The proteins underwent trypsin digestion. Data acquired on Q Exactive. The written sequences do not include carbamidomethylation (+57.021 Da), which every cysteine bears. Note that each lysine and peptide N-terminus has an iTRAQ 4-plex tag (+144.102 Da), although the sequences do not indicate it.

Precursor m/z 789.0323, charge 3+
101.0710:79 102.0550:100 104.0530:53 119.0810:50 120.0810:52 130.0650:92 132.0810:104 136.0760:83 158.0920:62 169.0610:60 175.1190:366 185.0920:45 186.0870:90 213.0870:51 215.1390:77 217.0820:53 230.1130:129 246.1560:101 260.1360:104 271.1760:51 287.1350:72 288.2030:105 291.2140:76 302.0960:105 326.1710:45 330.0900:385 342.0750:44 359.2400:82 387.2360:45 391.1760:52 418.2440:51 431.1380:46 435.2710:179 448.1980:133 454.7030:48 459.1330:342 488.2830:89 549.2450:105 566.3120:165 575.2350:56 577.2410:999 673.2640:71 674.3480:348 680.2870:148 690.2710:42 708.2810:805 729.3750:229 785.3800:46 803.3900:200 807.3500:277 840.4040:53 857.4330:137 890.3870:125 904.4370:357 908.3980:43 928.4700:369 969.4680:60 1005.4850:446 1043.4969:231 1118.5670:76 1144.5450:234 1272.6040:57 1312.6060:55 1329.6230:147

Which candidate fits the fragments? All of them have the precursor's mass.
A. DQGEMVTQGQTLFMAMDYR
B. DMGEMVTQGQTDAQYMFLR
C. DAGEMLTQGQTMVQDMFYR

B
Per candidate, the matched b and y ions number 2 for A, 18 for B and 2 for C.

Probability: 99%
Annotation:
Q immonium 101.0710
E immonium 102.0550
M immonium 104.0530
F immonium 120.0810
Y immonium 136.0760
y1-17 158.0920
y1 175.1190
int(QG) 186.0870
int(TD) 217.0820
int(TQ) 230.1130
b1 260.1360
y2-17 271.1760
int(TQG) 287.1350
y2 288.2030
b2 391.1760
y3-17 418.2440
y3 435.2710
b3 448.1980
a4 549.2450
y4 566.3120
b4 577.2410
a5 680.2870
b5-18 690.2710
b5 708.2810
y5 729.3750
b6 807.3500
y6-17 840.4040
y6 857.4330
b7-18 890.3870
b7 908.3980
y7 928.4700
y8 1043.4969
y9 1144.5450
y10 1272.6040
y11-17 1312.6060
y11 1329.6230